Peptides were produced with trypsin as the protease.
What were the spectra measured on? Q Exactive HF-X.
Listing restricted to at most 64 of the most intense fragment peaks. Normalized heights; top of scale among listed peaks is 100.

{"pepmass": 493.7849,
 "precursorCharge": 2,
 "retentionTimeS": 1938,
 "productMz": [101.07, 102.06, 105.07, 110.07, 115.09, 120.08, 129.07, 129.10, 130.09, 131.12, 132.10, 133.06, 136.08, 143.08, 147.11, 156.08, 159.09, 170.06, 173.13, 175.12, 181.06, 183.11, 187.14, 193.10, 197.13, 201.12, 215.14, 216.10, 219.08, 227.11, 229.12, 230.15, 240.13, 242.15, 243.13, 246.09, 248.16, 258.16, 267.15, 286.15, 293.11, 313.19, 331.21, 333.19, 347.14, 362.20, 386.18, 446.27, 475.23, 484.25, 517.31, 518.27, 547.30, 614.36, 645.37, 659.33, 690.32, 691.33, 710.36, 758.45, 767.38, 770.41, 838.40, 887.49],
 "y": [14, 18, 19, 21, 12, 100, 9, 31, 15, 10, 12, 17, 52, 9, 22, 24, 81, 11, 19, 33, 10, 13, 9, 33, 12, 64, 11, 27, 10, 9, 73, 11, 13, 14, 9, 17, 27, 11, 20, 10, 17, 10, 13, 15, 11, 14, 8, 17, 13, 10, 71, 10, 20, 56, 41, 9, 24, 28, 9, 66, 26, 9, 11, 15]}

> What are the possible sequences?
1) VELQALASR (prob. 99%)

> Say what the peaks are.
175.12  y1
333.19  y3
446.27  y4
517.31  y5
645.37  y6
758.45  y7
887.49  y8
229.12  b2
201.12  a2
313.19  internal LQA
101.07  immonium Q
102.06  immonium E